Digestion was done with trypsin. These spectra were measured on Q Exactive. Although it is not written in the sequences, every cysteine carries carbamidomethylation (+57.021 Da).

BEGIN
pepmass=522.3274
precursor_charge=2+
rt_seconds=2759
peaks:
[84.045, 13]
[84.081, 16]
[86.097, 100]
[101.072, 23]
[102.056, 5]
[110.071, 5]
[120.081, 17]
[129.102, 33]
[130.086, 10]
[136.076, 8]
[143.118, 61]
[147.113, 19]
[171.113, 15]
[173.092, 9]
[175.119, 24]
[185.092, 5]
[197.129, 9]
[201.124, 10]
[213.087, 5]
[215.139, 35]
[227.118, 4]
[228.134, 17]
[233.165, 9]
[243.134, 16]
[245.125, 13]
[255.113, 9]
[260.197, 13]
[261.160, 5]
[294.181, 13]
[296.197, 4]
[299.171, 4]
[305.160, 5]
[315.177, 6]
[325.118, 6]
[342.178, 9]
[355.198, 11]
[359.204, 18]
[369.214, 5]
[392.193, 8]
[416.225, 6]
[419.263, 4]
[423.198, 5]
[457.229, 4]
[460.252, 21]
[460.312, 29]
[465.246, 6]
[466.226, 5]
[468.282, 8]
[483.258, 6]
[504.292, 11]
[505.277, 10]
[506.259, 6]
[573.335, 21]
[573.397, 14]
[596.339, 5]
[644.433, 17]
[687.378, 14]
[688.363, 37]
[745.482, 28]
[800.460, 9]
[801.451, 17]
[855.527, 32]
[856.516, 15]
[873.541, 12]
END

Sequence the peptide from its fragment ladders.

Charge 2+ and m/z 522.3274 put the neutral mass of the precursor at 1042.640 Da.

y series from the C-terminal end, starting value H2O + H+ (19.018):
y1 147.113: +128.095 = K
y2 260.197: +113.084 = L/I
y4 460.312: +200.115 = possibly L/I + S, or T + V
y5 573.397: +113.085 = L/I
y6 644.433: +71.036 = A
y7 745.482: +101.049 = T
y8 873.541: +128.059 = Q
Mass difference, last y ion to MH+: 170.11 = possibly A + V, or G + L/I

b ions read from the N-terminal end; the starting point is a proton (1.007):
b2 171.113: +170.106 = possibly A + V, or G + L/I
b3 299.171: +128.058 = Q

Sequence with mass gaps: [gap 170.106]QTAL[gap 200.115]LK. Mass does not tell L from I, so L stands for either.

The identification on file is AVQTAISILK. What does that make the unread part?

The gap of 170.106 is AV, calculated 170.106.
The gap of 200.115 is SI, calculated 200.116.
Its calculated mass is 1042.639 Da, and the precursor gives 1042.640.

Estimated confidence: almost certain, 99%
Peak labels: imm Q-NH3 = 84.05 | imm K-NH3 = 84.08 | imm L/I = 86.10 | imm Q = 101.07 | y1-H2O = 129.10 | y1-NH3 = 130.09 | a2 = 143.12 | y1 = 147.11 | b2 = 171.11 | y2 = 260.20 | b3 = 299.17 | y4 = 460.31 | y5 = 573.40 | y6 = 644.43 | y7 = 745.48 | y8-H2O = 855.53 | y8-NH3 = 856.52 | y8 = 873.54